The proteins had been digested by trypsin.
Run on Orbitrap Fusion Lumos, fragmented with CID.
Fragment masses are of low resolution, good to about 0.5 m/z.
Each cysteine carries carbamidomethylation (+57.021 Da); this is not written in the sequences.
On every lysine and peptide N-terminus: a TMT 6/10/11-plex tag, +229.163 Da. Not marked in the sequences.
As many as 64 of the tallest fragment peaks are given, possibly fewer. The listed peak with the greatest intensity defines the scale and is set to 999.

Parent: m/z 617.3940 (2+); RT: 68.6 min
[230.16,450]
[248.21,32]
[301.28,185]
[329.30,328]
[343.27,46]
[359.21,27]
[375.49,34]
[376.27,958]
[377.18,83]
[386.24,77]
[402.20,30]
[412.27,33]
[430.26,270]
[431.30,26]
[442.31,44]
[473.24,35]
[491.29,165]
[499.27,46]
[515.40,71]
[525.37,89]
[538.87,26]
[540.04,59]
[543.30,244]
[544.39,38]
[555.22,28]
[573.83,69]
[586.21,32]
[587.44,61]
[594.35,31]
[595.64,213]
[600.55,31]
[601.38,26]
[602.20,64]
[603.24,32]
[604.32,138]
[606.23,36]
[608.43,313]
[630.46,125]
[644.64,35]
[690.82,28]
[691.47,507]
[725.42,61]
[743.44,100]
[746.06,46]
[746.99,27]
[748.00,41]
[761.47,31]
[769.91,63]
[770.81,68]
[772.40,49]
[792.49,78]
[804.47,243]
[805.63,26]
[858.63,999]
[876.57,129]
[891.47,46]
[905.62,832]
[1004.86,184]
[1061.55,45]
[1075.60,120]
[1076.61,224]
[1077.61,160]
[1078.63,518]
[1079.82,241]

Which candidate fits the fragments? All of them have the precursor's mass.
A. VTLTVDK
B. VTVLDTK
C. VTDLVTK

Choice A, VTLTVDK.

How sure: probable, 95%
Fragment ions: {"301.28": "a1", "329.30": "b1", "359.21": "y1-NH3", "376.27": "y1", "377.18": "y1+i", "402.20": "a2", "412.27": "b2-H2O", "430.26": "b2", "431.30": "b2+i", "473.24": "y2-H2O", "491.29": "y2", "515.40": "a3", "525.37": "b3-H2O", "543.30": "b3", "544.39": "b3+i", "608.43": "precursor-H2O^2", "691.47": "y4", "725.42": "b5-H2O", "743.44": "b5", "804.47": "y5", "805.63": "y5+i", "858.63": "b6", "905.62": "y6"}